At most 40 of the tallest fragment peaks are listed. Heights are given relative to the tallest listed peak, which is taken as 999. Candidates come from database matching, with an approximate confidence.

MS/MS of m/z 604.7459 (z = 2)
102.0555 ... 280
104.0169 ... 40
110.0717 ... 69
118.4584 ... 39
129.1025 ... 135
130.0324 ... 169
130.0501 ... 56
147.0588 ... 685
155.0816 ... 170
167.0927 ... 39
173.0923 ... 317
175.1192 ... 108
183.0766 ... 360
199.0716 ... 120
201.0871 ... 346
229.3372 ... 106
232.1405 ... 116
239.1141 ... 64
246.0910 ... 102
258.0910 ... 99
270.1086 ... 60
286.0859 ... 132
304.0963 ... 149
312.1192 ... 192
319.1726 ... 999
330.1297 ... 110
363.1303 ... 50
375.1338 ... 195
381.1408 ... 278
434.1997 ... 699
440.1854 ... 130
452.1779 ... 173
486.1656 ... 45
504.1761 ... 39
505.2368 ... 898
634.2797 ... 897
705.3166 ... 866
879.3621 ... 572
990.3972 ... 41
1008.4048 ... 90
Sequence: EAEC(+71.04)AEADSGR
Estimated probability: 0.90
Modified residues: propionamide on C4
Molecular formula: C45H73N15O22S
Calculated monoisotopic mass: 1207.4775 Da
Error: -0.2 ppm
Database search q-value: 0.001
Observed mass: 1207.477 Da
Order not fixed by the main ion series: E1-A2
Explained peaks: 175.1192 is y1; 232.1405 is y2; 319.1726 is y3; 434.1997 is y4; 505.2368 is y5; 634.2797 is y6; 705.3166 is y7; 879.3621 is y8; 440.1854 is y8^2; 1008.4048 is y9; 201.0871 is b2; 330.1297 is b3; 504.1761 is b4; 990.3972 is y9-H2O; 183.0766 is b2-H2O; 312.1192 is b3-H2O; 486.1656 is b4-H2O; 102.0555 is a1; 173.0923 is a2; 246.0910 is int C(+71.04)A; 286.0859 is int EC(+71.04)-H2O; 304.0963 is int EC(+71.04); 375.1338 is int AEC(+71.04)

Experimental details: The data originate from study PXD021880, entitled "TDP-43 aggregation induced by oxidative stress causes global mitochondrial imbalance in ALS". Source species: Mus musculus. Proteins were subjected to digestion with trypsin. Instrument of acquisition: Q Exactive HF. Multiply charged fragments may be listed at their singly charged m/z, since the data were charge-deconvoluted.